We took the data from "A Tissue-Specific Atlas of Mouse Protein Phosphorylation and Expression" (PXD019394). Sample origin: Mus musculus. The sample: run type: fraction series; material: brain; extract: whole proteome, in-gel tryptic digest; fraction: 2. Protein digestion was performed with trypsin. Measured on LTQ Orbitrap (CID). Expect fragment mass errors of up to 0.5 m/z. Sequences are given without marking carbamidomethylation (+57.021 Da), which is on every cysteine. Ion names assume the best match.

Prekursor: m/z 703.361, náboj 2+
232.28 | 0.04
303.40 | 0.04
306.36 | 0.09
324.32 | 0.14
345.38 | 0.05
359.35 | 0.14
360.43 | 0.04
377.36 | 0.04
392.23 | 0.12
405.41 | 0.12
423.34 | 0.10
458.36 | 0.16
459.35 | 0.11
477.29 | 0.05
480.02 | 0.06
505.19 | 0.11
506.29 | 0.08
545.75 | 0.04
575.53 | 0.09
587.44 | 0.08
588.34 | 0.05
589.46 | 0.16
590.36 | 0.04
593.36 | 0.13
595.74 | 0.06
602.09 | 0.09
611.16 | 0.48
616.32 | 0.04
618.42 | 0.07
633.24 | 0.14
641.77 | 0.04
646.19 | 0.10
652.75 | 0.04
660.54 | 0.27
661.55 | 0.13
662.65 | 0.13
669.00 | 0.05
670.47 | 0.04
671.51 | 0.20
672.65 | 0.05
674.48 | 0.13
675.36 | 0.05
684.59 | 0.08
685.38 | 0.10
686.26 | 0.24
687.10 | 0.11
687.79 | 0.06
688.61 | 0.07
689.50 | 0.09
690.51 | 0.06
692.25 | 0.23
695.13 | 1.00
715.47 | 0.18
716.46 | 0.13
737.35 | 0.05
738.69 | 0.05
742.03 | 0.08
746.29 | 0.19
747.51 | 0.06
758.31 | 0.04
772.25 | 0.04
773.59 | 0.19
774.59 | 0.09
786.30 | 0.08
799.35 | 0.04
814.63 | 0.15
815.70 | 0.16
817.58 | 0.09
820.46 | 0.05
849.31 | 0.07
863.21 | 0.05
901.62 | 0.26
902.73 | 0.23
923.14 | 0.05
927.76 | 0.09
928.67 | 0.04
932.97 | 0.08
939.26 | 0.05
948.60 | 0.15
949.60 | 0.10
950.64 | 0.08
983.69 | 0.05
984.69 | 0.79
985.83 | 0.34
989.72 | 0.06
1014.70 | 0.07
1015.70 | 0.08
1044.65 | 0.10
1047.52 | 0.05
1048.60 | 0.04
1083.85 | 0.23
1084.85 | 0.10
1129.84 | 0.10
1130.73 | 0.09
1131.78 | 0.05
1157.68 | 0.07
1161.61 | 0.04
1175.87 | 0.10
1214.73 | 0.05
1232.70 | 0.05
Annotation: [(359.35, "y3"), (458.36, "y4"), (589.46, "y5"), (660.54, "y6"), (773.59, "y7"), (901.62, "y8"), (1014.70, "y9"), (1129.84, "y10"), (392.23, "b3"), (505.19, "b4"), (633.24, "b5"), (746.29, "b6"), (817.58, "b7"), (948.60, "b8"), (1047.52, "b9"), (616.32, "b5-NH3"), (1214.73, "b11-NH3"), (477.29, "a4"), (360.43, "y3+i"), (590.36, "y5+i"), (661.55, "y6+i"), (774.59, "y7+i"), (949.60, "b8+i")]
Match: M[Oxidation]EDIQLAMVIAR (0.99)
Mods: oxidation on M1 | Formula: C59H104N16O19S2 | Cleavages seen: 8 of 11 | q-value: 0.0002 | Measured neutral mass: 1404.707 Da | Residues the ladder does not order: M1-E2, I10-R12